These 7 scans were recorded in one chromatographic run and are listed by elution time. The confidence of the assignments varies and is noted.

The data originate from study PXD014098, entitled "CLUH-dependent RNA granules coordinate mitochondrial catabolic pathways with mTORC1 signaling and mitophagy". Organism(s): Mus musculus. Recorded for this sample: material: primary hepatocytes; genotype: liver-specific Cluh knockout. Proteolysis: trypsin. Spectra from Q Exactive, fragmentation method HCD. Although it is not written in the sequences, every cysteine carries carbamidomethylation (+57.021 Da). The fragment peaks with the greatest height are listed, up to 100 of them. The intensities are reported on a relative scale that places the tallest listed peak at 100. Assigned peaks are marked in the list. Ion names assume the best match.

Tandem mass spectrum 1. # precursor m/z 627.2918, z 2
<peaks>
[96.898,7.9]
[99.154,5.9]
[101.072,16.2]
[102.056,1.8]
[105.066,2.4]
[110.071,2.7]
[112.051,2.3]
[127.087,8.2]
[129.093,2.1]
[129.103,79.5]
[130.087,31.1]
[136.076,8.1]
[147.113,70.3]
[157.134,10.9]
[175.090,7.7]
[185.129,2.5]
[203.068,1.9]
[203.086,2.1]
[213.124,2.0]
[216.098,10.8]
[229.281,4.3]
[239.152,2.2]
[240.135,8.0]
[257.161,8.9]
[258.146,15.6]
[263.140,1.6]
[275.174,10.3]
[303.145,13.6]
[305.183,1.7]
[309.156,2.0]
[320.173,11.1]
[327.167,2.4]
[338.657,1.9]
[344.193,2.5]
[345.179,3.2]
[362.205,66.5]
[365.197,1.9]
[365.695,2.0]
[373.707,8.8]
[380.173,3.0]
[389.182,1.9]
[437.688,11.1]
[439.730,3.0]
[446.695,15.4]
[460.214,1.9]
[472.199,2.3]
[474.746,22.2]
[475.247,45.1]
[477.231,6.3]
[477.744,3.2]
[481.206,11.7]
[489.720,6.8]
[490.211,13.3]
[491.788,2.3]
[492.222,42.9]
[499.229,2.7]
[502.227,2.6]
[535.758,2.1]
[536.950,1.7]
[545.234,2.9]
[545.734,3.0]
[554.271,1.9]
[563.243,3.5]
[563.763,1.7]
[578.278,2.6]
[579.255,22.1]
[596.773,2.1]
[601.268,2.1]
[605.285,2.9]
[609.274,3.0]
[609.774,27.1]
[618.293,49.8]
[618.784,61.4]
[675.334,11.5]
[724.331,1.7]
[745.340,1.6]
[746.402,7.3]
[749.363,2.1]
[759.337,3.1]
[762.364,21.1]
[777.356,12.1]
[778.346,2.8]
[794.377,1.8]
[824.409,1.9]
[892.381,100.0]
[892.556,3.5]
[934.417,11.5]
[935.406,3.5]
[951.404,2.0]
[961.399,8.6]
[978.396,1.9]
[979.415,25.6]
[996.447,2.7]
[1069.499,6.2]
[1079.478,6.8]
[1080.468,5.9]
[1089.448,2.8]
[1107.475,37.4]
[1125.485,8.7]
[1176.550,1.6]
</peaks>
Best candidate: unidentified
Observed mass: 1252.569 Da

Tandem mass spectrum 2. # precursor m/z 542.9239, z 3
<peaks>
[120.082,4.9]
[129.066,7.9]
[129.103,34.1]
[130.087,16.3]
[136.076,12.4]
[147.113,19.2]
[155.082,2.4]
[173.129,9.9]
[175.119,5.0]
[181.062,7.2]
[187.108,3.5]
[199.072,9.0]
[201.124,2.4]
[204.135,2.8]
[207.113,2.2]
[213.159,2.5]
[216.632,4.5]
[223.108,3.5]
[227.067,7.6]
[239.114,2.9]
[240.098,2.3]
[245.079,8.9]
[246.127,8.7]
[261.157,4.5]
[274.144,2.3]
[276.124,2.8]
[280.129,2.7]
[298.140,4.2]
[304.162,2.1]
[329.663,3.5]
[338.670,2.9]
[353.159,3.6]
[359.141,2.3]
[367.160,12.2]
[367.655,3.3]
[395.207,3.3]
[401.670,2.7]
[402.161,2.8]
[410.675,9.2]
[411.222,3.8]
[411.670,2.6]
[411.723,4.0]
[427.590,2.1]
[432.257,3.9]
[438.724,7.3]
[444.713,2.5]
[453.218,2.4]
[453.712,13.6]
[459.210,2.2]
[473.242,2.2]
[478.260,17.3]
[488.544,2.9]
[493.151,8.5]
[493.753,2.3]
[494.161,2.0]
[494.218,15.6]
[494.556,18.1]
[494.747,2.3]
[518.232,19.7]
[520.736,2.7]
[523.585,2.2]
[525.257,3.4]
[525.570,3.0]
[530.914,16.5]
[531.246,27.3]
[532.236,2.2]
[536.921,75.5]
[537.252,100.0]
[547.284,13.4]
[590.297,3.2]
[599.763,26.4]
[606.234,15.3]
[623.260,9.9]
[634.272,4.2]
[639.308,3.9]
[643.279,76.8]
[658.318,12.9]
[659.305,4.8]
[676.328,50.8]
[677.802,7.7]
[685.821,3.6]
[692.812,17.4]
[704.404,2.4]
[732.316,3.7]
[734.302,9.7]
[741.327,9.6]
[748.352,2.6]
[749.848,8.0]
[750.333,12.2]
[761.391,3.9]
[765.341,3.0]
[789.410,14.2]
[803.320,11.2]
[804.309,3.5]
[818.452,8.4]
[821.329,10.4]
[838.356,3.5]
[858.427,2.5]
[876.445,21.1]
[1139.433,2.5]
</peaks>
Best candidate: unknown
Observed mass: 1625.750 Da

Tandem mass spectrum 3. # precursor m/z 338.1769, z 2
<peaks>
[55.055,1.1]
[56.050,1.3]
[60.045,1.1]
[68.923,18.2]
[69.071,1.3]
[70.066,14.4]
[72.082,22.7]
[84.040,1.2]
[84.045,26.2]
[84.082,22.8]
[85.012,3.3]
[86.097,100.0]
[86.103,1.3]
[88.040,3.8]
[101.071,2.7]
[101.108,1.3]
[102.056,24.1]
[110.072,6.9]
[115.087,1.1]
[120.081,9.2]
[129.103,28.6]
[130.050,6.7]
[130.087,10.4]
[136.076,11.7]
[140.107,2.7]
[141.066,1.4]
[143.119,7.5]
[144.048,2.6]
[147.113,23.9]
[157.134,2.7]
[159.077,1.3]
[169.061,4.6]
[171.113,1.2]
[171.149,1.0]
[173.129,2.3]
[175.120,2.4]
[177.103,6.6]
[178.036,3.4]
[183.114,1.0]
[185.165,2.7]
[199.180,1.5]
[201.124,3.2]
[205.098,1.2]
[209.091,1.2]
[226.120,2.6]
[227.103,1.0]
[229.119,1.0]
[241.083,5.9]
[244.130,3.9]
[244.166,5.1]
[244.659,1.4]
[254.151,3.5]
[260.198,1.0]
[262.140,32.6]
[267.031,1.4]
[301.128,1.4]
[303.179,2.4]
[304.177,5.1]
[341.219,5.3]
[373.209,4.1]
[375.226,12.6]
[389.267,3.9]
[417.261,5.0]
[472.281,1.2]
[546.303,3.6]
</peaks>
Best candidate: unknown
Observed mass: 674.339 Da

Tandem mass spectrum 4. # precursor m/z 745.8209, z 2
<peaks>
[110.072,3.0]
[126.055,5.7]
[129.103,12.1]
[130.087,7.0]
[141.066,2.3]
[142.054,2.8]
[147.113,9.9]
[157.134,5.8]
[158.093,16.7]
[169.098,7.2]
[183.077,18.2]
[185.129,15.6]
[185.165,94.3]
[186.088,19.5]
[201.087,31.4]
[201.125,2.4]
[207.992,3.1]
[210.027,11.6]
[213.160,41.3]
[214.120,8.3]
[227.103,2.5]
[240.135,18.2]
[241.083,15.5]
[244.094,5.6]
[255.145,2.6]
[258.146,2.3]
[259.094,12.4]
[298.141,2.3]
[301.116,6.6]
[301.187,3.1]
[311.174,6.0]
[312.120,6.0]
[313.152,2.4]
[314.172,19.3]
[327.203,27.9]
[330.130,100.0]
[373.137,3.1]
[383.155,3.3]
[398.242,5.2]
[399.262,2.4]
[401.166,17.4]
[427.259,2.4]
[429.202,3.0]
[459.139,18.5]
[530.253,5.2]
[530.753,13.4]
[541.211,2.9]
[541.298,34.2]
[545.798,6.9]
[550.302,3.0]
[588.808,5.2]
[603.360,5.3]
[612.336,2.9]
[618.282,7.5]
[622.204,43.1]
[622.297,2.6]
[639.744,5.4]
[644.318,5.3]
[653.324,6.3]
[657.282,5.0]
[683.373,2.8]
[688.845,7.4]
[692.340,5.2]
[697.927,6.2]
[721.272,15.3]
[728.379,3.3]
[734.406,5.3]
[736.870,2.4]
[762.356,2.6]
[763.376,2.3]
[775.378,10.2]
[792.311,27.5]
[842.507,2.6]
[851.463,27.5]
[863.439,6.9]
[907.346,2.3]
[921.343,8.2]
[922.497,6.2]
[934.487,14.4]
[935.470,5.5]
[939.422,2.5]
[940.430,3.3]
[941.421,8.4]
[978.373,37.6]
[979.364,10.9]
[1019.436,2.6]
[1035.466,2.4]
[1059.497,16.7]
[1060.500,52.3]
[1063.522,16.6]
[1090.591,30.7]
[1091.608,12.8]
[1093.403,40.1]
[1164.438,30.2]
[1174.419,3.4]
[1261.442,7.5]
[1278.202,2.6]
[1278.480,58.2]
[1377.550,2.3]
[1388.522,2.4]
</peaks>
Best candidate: no confident match
Observed mass: 1489.627 Da

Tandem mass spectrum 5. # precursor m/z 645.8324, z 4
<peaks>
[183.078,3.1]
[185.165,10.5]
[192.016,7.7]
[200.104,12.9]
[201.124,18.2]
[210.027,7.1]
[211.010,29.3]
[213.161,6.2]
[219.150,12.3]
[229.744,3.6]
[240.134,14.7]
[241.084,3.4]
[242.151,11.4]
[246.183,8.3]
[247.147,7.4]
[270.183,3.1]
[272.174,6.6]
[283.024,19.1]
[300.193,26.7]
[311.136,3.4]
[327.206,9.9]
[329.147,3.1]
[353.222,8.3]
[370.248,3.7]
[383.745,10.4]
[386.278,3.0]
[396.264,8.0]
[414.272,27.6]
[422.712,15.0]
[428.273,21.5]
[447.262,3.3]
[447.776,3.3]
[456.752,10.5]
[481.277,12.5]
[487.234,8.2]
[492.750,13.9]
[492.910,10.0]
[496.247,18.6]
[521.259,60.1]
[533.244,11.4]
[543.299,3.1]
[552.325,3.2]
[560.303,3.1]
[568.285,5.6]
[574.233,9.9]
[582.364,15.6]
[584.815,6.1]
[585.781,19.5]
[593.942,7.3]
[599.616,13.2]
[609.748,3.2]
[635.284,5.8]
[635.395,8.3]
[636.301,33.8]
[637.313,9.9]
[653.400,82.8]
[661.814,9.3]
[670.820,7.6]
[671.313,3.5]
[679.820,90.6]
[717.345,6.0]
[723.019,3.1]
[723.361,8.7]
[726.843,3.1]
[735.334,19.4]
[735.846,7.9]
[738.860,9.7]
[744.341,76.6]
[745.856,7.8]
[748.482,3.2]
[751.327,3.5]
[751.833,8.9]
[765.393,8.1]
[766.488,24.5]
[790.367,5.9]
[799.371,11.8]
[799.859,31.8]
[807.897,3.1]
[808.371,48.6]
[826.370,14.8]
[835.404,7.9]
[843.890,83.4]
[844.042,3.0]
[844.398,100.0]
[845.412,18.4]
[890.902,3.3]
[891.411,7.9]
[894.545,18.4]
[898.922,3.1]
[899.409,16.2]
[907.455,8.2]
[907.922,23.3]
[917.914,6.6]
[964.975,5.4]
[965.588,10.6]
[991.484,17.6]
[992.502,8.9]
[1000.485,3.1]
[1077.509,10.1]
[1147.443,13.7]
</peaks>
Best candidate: none found
Observed mass: 2579.300 Da

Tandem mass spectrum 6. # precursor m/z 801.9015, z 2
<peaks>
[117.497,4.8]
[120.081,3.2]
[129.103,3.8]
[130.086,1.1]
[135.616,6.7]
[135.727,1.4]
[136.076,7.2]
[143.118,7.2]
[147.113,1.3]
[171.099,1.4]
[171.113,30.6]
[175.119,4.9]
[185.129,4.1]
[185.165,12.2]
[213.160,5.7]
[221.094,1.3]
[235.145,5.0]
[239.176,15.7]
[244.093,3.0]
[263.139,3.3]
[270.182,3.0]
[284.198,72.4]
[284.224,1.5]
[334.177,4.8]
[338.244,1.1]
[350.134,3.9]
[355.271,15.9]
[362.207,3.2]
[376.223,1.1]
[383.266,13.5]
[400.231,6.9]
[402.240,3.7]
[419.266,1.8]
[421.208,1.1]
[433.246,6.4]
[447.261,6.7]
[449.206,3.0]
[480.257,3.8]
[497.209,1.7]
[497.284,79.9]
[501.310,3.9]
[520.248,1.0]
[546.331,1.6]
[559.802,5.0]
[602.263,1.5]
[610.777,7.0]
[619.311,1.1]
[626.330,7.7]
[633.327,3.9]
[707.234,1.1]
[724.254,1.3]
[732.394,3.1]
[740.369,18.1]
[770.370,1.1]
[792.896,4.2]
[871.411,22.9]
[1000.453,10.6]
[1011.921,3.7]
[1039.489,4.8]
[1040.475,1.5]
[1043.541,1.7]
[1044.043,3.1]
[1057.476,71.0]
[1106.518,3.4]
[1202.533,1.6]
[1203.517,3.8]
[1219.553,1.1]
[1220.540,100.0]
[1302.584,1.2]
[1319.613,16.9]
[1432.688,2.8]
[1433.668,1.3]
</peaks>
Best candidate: not identified
Observed mass: 1601.788 Da

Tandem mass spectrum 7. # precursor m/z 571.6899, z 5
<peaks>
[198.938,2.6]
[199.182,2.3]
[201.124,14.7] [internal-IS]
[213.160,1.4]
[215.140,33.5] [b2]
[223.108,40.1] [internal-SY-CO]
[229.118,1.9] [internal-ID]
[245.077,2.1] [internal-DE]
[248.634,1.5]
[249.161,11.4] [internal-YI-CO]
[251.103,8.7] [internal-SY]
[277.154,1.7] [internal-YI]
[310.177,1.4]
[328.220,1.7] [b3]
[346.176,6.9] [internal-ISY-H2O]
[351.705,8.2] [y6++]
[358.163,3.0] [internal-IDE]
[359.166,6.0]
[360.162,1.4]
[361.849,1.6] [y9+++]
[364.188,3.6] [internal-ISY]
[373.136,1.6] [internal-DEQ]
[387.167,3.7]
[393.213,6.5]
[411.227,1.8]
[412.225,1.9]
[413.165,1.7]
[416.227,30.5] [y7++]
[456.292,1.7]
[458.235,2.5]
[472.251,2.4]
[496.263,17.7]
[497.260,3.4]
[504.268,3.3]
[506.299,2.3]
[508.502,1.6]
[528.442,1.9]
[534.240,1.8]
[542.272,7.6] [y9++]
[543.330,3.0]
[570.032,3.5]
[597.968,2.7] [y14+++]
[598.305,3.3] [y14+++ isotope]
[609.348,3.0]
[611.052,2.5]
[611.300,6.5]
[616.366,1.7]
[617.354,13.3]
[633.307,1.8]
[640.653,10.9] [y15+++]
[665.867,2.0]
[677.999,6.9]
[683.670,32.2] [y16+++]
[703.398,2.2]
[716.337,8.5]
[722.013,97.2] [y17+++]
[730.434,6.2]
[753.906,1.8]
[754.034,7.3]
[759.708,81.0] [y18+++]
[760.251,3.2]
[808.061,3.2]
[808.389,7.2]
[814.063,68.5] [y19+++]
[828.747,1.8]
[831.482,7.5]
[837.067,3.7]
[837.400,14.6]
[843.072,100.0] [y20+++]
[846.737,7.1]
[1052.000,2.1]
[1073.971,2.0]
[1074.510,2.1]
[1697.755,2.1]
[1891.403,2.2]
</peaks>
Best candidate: TIISYIDEQFERYLHDESGLNRR
Estimated probability: 0.90
Chemical formula: C125H192N36O41 | Cleavages seen: 11 of 22 | Organism: Mus musculus | Observed mass: 2853.413 Da | Residues the ladder does not order: T1-I2, F10-L14, H15-D16, S18-R23